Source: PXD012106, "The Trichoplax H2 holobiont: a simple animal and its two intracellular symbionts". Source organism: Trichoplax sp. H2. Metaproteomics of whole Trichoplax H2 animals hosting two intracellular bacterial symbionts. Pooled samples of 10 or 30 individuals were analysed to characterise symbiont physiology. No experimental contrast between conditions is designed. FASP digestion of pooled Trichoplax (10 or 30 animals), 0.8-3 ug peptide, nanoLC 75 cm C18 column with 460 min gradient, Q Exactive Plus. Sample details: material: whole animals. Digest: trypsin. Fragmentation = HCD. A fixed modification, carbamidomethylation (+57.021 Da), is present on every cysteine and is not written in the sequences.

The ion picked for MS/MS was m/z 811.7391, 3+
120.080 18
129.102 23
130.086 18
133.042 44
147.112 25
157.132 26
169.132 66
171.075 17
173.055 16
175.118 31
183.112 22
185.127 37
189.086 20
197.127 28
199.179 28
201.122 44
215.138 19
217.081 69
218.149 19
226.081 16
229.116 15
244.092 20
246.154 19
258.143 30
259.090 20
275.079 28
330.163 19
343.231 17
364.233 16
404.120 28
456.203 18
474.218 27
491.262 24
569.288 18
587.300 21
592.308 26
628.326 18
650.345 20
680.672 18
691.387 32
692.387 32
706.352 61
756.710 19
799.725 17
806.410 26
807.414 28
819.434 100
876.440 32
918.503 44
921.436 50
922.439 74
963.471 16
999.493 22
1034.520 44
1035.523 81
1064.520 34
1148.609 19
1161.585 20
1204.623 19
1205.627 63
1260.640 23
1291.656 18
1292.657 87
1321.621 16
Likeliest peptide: LAITNDLEEICNEVLNTCLAK
ID confidence: high
Runners-up: none
Modifications: only the fixed ones
Molecular formula: C102H173N27O37S2
Calculated monoisotopic mass: 2432.1927 Da
Explained intensity: 30%
Bonds covered: 12 of 20
Source protein: PPM-type phosphatase domain-containing protein (TRIADDRAFT_52773, B3RKA5)
Residues whose order the peaks leave open: L1-A2, I3-D6, L7-E9, N12-E13, C18-L19
Assigned peaks:
120.080 18 ?
129.102 23 y1-H2O
130.086 18 y1-NH3
133.042 44 imm C(cam)
147.112 25 y1
157.132 26 a2
169.132 66 ?
171.075 17 ?
173.055 16 ?
175.118 31 ?
183.112 22 ?
185.127 37 b2
189.086 20 ?
197.127 28 ?
199.179 28 ?
201.122 44 y2-NH3
215.138 19 ?
217.081 69 ?
218.149 19 y2
226.081 16 ?
229.116 15 ?
244.092 20 ?
246.154 19 ?
258.143 30 ?
259.090 20 ?
275.079 28 ?
330.163 19 ?
343.231 17 ?
364.233 16 ?
404.120 28 internal CNE
456.203 18 ?
474.218 27 ?
491.262 24 y4
569.288 18 ?
587.300 21 ?
592.308 26 y5
628.326 18 b6
650.345 20 ?
680.672 18 ?
691.387 32 ?
692.387 32 ?
706.352 61 y6
756.710 19 ?
799.725 17 ?
806.410 26 ?
807.414 28 ?
819.434 100 y7
876.440 32 ?
918.503 44 y8
921.436 50 ?
922.439 74 ?
963.471 16 ?
999.493 22 b9
1034.520 44 ?
1035.523 81 ?
1064.520 34 ?
1148.609 19 ?
1161.585 20 y10
1204.623 19 ?
1205.627 63 ?
1260.640 23 ?
1291.656 18 ?
1292.657 87 ?
1321.621 16 y11
Further peaks fit a co-eluting peptide: TDISGLIDDAFNLAR, charge 2, m/z 810.92; its peaks: y1 175.118, b2 217.081, y2 246.154, b3 330.163, b5 474.218, b6 587.300, y6 691.387, y7 806.410, y8 921.436, y9 1034.520, y11 1204.623, y12 1291.656